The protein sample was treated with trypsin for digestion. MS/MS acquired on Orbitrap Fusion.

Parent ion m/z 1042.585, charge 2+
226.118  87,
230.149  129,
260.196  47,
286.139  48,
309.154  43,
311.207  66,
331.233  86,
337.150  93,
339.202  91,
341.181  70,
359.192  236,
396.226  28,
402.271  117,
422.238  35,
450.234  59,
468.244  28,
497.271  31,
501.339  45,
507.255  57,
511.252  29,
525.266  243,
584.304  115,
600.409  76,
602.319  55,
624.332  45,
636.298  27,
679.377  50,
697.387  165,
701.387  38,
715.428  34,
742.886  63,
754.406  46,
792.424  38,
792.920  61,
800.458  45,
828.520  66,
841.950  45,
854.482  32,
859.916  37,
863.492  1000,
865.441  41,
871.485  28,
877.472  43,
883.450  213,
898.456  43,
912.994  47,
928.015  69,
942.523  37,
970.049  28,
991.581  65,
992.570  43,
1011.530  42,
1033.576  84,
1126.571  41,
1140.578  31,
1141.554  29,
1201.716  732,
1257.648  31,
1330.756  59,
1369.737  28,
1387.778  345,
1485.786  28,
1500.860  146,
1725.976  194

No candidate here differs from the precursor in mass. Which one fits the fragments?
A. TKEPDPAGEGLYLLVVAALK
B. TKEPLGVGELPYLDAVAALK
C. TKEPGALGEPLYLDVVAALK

C

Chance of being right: 99%
Peaks accounted for:
* 260.196 = y2+
* 331.233 = y3+
* 402.271 = y4+
* 501.339 = y5+
* 600.409 = y6+
* 715.428 = y7+
* 828.520 = y8+
* 991.581 = y9+
* 1201.716 = y11+
* 1330.756 = y12+
* 1387.778 = y13+
* 1500.860 = y14+
* 1725.976 = y17+
* 863.492 = y17++
* 928.015 = y18++
* 230.149 = b2+
* 359.192 = b3+
* 584.304 = b6+
* 697.387 = b7+
* 754.406 = b8+
* 883.450 = b9+
* 1369.737 = b13+
* 742.886 = b14++
* 792.424 = b15++
* 841.950 = b16++
* 877.472 = b17++
* 912.994 = b18++
* 854.482 = y17-H2O++
* 341.181 = b3-H2O+
* 679.377 = b7-H2O+
* 865.441 = b9-H2O+
* 1033.576 = parent-H2O++
* 226.118 = int. PGA
* 339.202 = int. PGAL
* 396.226 = int. PGALG
* 525.266 = int. PGALGE
* 602.319 = int. PLYLD
* 701.387 = int. PLYLDV
* 792.920 = b15++ iso1